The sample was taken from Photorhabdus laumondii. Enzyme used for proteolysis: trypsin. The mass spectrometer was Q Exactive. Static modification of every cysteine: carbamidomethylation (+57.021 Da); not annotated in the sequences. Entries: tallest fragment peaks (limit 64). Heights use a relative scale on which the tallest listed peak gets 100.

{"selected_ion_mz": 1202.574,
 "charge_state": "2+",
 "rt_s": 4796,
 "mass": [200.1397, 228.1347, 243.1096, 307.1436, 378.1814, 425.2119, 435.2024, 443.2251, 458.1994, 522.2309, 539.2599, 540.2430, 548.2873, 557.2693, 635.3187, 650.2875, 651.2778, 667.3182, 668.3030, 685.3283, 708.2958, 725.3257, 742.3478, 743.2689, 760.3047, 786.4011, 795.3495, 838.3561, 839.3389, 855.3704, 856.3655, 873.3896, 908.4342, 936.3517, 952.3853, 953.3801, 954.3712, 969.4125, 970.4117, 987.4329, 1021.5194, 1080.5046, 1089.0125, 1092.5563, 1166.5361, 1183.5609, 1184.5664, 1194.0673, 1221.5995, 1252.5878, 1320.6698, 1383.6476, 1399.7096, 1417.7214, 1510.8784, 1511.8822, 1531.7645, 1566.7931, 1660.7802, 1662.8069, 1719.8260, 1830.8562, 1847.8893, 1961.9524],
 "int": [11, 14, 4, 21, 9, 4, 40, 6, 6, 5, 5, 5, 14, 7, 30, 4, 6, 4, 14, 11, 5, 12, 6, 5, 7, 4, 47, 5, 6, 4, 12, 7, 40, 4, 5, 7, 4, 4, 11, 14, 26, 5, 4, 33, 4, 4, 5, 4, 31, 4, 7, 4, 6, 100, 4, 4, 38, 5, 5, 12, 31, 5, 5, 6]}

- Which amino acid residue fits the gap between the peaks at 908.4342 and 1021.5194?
  With a residue mass of 113.0841, leucine or isoleucine (L/I) matches the gap of 113.0852.

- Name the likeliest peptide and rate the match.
    NLGGTNQGMNPVEALLCSLGACK (99%)

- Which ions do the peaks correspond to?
  307.1436 [y2] | 378.1814 [y3] | 435.2024 [y4] | 548.2873 [y5] | 635.3187 [y6] | 795.3495 [y7] | 908.4342 [y8] | 1021.5194 [y9] | 1092.5563 [y10] | 1221.5995 [y11] | 1320.6698 [y12] | 1417.7214 [y13] | 1531.7645 [y14] | 1662.8069 [y15] | 1719.8260 [y16] | 1847.8893 [y17] | 1089.0125 [y21 2+] | 228.1347 [b2] | 443.2251 [b5] | 557.2693 [b6] | 685.3283 [b7] | 742.3478 [b8] | 873.3896 [b9] | 987.4329 [b10] | 1183.5609 [b12] | 1383.6476 [b14] | 1399.7096 [y13-H2O] | 1830.8562 [y17-NH3] | 1080.5046 [y21-NH3 2+] | 425.2119 [b5-H2O] | 539.2599 [b6-H2O] | 540.2430 [b6-NH3] | 667.3182 [b7-H2O] | 668.3030 [b7-NH3] | 725.3257 [b8-NH3] | 856.3655 [b9-NH3] | 970.4117 [b10-NH3] | 1166.5361 [b12-NH3] | 200.1397 [a2] | 1194.0673 [p-NH3 2+] | 243.1096 [internal-NQ] | 1184.5664 [b12 13C]

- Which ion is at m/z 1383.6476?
  The ion b14 accounts for m/z 1383.6476: the first 14 residues (NLGGTNQGMNPVEA), charge 1+.

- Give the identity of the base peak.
  The identity of the m/z 1417.7214 peak is y13: the last 13 residues (PVEALLCSLGACK), charge 1+.

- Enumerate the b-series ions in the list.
  b2, b5, b6, b7, b8, b9, b10, b12 and b14.